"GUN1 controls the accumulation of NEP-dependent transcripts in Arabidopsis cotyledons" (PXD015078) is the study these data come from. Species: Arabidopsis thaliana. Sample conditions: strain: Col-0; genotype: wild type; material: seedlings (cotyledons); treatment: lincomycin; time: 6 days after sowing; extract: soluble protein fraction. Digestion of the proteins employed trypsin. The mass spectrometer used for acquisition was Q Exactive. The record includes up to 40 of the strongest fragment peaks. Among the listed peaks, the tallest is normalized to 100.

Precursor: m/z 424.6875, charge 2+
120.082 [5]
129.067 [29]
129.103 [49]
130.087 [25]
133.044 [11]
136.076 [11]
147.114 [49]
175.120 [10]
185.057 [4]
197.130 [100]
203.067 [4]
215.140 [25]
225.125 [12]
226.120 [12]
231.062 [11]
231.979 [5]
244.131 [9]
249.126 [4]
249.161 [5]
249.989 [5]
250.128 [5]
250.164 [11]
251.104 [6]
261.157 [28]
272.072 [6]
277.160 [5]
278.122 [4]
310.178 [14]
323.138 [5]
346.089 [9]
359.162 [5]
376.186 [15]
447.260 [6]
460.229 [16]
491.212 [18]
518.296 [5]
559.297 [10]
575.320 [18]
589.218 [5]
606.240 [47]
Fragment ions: 129.10 (y(1)-H2O), 130.09 (y(1)-NH3), 147.11 (y(1)), 215.14 (a(2)), 225.13 (b(2)-H2O), 244.13 (y(2)-NH3), 261.16 (y(2)), 346.09 (internal DDD), 359.16 (y(3)-NH3), 376.19 (y(3)), 491.21 (y(4)), 589.22 (y(5)-NH3), 606.24 (y(5))
Ranked matches:
* EIDDDNK (very high)
Mods: none | Theoretical neutral mass: 847.3559 Da | Share of listed intensity explained: 47% | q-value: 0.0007 | Residues whose order the peaks leave open: E1-I2